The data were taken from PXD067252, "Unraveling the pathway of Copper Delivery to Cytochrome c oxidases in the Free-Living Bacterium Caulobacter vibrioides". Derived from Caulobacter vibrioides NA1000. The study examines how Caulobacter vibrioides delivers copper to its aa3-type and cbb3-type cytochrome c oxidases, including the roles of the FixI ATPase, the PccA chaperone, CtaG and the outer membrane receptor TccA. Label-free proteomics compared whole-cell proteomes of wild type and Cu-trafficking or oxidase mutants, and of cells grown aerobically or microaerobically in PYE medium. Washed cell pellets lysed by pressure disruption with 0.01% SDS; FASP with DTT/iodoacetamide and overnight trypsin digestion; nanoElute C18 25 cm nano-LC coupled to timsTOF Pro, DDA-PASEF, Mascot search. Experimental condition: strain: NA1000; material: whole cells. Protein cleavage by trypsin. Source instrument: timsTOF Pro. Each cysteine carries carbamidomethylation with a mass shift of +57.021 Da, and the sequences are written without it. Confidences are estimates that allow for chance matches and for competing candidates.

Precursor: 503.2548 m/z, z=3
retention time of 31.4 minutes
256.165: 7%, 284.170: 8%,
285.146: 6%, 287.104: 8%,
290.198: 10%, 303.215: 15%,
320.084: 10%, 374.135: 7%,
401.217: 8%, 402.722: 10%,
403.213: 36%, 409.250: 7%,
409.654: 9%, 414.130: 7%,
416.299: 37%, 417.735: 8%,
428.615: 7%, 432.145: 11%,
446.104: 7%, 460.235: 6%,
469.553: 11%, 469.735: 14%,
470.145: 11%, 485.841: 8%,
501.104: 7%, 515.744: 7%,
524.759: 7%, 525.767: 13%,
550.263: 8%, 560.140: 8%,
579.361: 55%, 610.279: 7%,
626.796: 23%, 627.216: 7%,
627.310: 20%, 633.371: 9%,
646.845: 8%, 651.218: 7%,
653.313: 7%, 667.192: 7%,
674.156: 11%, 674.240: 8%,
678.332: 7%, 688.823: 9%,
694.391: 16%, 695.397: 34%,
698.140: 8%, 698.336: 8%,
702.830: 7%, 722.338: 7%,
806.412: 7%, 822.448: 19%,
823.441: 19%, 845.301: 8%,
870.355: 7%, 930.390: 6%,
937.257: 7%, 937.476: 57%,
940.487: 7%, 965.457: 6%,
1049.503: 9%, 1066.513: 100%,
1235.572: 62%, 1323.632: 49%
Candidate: LAAWEDQDYLKR - 99%
Modified residues: none | Formula: C68H102N18O21 | Error: -2.7 ppm | Intensity explained: 56% | Bond coverage: 9 of 11 | Neutral mass: 1506.743 Da | Termini: one end was not made by the enzyme
Identified fragments:
  1066.513 y8
  1235.572 y9-NH3
  937.476 y7
  579.361 y4
  1323.632 y10
  416.299 y3
  403.213 y6-NH3 2+
  626.796 y9 2+
  822.448 y6
  694.391 y5
  303.215 y2
  402.722 y6-H2O 2+
  1049.503 y8-NH3
  688.823 y11-H2O 2+
  524.759 y8-H2O 2+
  256.165 b3
  653.313 y10-H2O 2+
  460.235 y7-H2O 2+